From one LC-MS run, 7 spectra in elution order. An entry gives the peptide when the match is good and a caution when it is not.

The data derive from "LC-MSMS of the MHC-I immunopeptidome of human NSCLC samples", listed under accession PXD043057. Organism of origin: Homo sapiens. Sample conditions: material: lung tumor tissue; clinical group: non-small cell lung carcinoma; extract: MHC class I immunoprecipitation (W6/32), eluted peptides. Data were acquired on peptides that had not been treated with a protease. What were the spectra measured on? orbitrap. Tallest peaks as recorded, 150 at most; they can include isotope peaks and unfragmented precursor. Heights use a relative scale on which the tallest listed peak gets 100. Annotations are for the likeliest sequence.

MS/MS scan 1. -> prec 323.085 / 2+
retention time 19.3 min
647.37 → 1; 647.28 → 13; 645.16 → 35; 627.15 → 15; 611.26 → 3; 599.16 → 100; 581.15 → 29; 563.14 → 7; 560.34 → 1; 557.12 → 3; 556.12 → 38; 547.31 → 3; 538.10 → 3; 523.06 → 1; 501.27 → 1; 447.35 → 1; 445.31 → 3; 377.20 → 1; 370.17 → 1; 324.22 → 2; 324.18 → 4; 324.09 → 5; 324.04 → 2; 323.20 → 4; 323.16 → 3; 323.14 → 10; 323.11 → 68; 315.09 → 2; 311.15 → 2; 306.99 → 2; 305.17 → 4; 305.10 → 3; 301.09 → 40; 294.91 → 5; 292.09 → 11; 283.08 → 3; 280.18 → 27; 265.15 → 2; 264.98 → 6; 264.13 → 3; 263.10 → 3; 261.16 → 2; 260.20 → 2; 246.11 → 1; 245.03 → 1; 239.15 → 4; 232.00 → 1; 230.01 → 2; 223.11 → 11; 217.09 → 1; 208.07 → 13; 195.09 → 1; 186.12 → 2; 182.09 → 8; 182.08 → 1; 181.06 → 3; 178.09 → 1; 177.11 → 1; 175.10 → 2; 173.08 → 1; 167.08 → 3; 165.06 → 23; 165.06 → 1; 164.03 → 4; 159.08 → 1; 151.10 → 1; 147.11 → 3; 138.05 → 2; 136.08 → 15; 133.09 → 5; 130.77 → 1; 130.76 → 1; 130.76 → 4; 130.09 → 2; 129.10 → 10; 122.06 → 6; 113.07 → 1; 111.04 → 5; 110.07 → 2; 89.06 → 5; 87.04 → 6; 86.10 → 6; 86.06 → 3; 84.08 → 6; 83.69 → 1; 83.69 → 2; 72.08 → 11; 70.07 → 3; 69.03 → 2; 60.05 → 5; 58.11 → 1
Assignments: no ion series assigned
Likeliest peptide: unknown

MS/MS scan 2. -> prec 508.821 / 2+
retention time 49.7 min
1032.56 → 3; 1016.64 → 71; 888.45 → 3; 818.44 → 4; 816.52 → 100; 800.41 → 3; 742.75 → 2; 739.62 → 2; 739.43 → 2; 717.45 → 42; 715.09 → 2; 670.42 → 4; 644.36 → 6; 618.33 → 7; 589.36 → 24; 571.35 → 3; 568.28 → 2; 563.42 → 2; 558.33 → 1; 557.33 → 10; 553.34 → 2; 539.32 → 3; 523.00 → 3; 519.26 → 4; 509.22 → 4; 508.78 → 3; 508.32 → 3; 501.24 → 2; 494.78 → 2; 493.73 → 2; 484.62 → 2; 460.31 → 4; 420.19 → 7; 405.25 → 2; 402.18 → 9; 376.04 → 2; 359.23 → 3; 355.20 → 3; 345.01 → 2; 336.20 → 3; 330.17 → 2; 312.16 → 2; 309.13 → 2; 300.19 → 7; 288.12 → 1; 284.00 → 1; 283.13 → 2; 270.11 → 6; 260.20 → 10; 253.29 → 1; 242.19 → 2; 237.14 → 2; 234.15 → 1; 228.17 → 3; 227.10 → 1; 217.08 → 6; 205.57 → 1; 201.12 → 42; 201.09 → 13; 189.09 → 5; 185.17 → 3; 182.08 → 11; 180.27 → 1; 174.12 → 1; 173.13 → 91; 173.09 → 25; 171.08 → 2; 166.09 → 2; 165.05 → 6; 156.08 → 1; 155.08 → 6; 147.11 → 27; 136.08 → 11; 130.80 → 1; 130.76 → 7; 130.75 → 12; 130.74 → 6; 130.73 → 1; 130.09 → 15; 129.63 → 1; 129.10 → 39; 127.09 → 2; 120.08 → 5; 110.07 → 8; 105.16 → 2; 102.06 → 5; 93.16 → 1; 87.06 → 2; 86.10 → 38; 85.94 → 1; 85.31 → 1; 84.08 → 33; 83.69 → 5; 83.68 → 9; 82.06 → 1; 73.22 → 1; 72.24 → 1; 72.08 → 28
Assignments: 147.11 [y1 +K], 589.36 [y5], 717.45 [y6 +K], 359.23 [y6^2], 816.52 [y7 +V], 201.12 [b2 +SL], 300.19 [b3 +V], 129.10 [y1-18], 130.09 [y1-17], 571.35 [y5-18], 173.13 [a2], 1016.64 [parent], 228.17 [int(VK)], 72.08 [imm V], 84.08 [imm K-17], 86.10 [imm L/I], 102.06 [imm E]
Likeliest peptide: SLVKSLIEK (30%) or TVKDLLTVK (15%)
More than one sequence is compatible with the scan.
Another precursor seems to contribute: AESIVVHTY (2+, m/z 509.76): 182.08 [y1], 201.09 [b2], 283.13 [y2], 288.12 [b3], 420.19 [y3], 519.26 [y4], 618.33 [y5], 818.44 [y7]

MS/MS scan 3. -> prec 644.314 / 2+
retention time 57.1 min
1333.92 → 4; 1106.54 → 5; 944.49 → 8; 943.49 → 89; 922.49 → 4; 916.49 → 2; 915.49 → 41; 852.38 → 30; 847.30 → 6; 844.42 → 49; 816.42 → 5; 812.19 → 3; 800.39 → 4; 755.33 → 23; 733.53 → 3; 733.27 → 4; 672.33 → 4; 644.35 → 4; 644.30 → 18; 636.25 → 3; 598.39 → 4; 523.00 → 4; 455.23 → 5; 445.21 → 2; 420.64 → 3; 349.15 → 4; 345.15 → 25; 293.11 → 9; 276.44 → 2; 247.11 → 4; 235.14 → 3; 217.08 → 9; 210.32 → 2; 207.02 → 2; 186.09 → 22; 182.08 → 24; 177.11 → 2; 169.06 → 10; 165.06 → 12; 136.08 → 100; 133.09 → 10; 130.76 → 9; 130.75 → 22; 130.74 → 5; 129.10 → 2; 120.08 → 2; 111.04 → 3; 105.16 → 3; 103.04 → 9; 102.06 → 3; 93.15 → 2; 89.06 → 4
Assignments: 182.08 [y1 +Y], 345.15 [y2 +Y], 217.08 [b2 +SE], 844.42 [b7], 943.49 [b8 +V], 1106.54 [b9 +Y], 816.42 [a7], 915.49 [a8], 102.06 [imm E], 136.08 [imm Y], 916.49 [a8+i], 944.49 [b8+i]
Likeliest peptide: SEKRDEVVYY (95%)

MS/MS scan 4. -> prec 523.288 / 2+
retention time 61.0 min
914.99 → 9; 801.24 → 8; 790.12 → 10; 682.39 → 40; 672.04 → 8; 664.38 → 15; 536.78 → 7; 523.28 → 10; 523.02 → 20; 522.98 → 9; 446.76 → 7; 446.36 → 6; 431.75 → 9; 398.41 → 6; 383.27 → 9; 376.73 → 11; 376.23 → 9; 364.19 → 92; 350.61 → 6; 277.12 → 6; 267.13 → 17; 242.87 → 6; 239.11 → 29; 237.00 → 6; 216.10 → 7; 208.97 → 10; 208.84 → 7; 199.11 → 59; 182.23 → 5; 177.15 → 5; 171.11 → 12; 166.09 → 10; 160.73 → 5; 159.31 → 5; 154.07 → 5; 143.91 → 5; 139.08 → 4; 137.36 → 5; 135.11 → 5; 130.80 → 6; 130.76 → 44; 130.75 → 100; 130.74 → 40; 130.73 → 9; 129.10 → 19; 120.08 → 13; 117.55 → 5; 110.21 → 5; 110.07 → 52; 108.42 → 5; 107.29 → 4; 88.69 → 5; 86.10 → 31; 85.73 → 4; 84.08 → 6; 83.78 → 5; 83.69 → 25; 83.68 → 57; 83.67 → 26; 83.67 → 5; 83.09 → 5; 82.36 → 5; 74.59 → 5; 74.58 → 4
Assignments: 166.09 [y1 +F], 267.13 [y2 +T], 364.19 [y3 +P], 239.11 [b2 +HT], 682.39 [b6], 664.38 [b6-18], 431.75 [b8-18^2], 84.08 [imm K-17], 86.10 [imm L/I], 110.07 [imm H], 120.08 [imm F]
Likeliest peptide: HTKTTLPTF (80%)

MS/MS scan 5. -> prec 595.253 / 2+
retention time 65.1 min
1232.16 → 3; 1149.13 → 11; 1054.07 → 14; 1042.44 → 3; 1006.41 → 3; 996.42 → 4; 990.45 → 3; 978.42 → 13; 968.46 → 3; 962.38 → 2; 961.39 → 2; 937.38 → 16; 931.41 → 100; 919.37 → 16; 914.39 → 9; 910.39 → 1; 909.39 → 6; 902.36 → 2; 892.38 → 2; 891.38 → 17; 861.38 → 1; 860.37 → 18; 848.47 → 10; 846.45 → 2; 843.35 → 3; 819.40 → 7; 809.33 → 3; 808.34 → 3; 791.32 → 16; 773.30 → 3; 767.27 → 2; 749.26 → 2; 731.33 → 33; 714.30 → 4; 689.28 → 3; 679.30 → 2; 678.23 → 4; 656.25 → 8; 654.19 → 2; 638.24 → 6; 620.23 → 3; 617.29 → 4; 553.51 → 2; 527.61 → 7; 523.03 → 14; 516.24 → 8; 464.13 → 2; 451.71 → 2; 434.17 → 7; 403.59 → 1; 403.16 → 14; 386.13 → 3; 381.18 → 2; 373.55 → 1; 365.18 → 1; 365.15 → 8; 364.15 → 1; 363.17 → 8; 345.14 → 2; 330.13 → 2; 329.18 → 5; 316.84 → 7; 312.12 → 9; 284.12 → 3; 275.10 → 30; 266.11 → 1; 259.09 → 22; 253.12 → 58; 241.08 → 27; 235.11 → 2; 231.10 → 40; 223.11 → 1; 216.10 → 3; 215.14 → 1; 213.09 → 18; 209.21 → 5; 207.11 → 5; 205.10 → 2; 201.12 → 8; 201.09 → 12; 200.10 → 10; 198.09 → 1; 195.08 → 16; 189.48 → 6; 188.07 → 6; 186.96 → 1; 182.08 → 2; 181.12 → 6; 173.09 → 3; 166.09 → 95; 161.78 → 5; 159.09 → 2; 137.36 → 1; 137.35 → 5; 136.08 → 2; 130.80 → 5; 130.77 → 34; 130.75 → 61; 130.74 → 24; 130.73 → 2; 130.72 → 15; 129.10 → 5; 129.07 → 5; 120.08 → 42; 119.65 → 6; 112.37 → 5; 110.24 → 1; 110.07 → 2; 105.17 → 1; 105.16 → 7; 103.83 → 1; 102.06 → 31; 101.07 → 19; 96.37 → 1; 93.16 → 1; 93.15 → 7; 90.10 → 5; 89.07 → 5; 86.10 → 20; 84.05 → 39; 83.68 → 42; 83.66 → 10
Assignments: no ion series assigned
Likeliest peptide: none found

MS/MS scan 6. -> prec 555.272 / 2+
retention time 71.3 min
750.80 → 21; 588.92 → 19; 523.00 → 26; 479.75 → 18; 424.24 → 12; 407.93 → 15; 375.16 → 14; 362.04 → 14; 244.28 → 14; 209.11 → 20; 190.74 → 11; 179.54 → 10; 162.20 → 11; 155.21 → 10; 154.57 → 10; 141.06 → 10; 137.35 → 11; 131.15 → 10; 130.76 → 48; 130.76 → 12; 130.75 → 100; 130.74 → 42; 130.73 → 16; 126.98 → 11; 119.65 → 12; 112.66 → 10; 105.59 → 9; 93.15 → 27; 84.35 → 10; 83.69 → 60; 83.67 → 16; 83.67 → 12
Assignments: no ion series assigned
Likeliest peptide: no confident match

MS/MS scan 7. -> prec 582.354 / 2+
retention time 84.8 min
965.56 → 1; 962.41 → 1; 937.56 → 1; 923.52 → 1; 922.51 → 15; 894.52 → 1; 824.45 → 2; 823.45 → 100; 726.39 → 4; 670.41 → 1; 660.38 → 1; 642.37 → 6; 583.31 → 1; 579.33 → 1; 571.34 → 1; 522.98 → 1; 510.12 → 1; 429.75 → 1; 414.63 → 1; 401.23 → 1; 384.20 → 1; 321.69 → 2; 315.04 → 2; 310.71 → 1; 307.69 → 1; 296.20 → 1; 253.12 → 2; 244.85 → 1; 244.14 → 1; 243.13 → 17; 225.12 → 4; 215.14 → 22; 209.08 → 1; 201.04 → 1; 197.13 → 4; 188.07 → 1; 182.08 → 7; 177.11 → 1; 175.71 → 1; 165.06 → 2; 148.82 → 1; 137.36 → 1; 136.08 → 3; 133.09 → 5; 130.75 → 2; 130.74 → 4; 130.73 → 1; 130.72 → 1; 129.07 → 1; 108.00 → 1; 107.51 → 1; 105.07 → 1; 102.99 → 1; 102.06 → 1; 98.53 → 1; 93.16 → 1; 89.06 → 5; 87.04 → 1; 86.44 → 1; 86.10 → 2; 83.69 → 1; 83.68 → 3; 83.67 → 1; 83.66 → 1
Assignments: no ion series assigned
Likeliest peptide: none found